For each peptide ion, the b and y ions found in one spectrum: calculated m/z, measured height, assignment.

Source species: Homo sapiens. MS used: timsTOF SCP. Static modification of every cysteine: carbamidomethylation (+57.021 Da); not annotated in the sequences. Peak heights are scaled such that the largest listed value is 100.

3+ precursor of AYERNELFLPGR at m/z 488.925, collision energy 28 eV
329.193	100	y(3)
382.172	53	b(6)^2
438.714	39	b(7)^2
442.277	31	y(4)
520.251	35	b(4)
551.312	45	y(9)^2
589.346	33	y(5)
615.833	43	y(10)^2
634.294	43	b(5)
697.365	62	y(11)^2
702.430	28	y(6)
763.337	64	b(6)
831.472	29	y(7)
876.421	16	b(7)
1023.489	20	b(8)

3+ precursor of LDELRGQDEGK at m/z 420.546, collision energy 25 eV
333.177	64	y(3)
342.687	23	b(6)^2
448.204	38	y(4)
451.738	78	y(8)^2
516.259	68	y(9)^2
573.773	100	y(10)^2
627.346	34	b(5)
633.284	39	y(6)
789.385	28	y(7)
902.469	31	y(8)

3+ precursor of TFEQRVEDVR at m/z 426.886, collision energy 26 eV
249.123	13	b(2)
274.187	52	y(2)
378.166	19	b(3)
387.217	27	y(6)^2
389.214	29	y(3)
451.246	16	y(7)^2
506.225	11	b(4)
515.767	49	y(8)^2
518.257	17	y(4)
589.302	100	y(9)^2
617.325	12	y(5)
662.326	23	b(5)
1005.464	13	b(8)

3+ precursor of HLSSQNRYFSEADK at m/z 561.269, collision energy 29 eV
251.150	24	b(2)
262.140	24	y(2)
333.177	68	y(3)
338.182	3	b(3)
462.219	14	y(4)
493.744	44	b(8)^2
549.251	32	y(5)
565.267	3	y(9)^2
567.278	28	b(9)^2
610.794	42	b(10)^2
629.297	34	y(10)^2
667.316	35	b(6)
672.813	30	y(11)^2
675.315	81	b(11)^2
696.320	11	y(6)
710.834	28	b(12)^2
716.329	83	y(12)^2
768.347	100	b(13)^2
772.871	74	y(13)^2
859.383	17	y(7)
1257.586	11	y(10)

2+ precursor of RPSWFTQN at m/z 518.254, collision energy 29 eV
254.161	31	b(2)
261.119	47	y(2)
341.193	55	b(3)
362.167	41	y(3)
509.235	33	y(4)
527.273	56	b(4)
674.341	79	b(5)
775.389	81	b(6)
903.447	100	b(7)